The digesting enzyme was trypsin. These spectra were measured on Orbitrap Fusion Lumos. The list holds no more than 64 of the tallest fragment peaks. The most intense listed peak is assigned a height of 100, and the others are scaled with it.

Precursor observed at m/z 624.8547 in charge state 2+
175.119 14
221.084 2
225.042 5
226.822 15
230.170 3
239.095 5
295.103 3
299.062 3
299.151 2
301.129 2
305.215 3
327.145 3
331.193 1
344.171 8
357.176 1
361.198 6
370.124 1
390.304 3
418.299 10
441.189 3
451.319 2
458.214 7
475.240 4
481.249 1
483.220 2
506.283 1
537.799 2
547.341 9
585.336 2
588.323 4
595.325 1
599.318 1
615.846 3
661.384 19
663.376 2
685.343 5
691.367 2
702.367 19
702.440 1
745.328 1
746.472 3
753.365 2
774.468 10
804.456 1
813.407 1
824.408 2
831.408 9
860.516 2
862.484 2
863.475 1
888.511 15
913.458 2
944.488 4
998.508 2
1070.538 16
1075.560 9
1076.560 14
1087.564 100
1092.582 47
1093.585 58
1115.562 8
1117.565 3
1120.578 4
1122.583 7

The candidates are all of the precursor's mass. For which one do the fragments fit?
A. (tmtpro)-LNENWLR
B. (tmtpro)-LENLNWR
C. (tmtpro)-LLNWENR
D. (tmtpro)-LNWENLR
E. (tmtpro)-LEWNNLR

Option B.

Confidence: very high
Marked peaks:
m/z 175.119: y1
m/z 361.198: y2
m/z 475.240: y3
m/z 588.323: y4
m/z 702.367: y5
m/z 831.408: y6
m/z 418.299: b1
m/z 547.341: b2
m/z 661.384: b3
m/z 774.468: b4
m/z 888.511: b5
m/z 344.171: y2-NH3
m/z 458.214: y3-NH3
m/z 685.343: y5-NH3
m/z 813.407: y6-H2O
m/z 390.304: a1
m/z 746.472: a4
m/z 860.516: a5
m/z 615.846: precursor-H2O^2
m/z 357.176: int. ENL
m/z 305.215: whole tag